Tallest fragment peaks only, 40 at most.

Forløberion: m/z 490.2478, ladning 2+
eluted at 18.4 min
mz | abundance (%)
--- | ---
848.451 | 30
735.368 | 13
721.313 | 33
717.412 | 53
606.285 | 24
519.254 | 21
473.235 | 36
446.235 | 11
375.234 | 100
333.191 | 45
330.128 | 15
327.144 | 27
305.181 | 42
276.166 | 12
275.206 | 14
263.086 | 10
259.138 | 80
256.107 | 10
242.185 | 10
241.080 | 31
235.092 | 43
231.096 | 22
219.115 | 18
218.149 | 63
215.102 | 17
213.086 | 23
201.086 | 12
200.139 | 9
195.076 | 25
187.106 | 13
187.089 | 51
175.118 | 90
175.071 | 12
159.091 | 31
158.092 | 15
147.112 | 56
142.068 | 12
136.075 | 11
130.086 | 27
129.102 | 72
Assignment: MMAEELKK [0.98]
Modified residues: none
Molecular formula: C41H74N10O13S2
Cleavages seen: 4 of 7
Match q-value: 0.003
Neutral mass: 978.481 Da
Termini: one end was not made by the enzyme
Residues the ladder does not order: A3-L6
Peak assignments:
y1-H2O: 129.102
y1-NH3: 130.086
y1: 147.112
a2: 235.092
b2: 263.086
y2: 275.206
y6: 717.412
y7: 848.451

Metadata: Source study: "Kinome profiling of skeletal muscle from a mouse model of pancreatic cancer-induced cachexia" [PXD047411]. Species sampled: Mus musculus. Conditions of this sample: strain: C57BL/6J; material: quadriceps muscle; extract: multiplexed kinase inhibitor bead enrichment. Enzyme used for proteolysis: trypsin. Peptides were fragmented with HCD and the spectra were recorded on Q Exactive HF.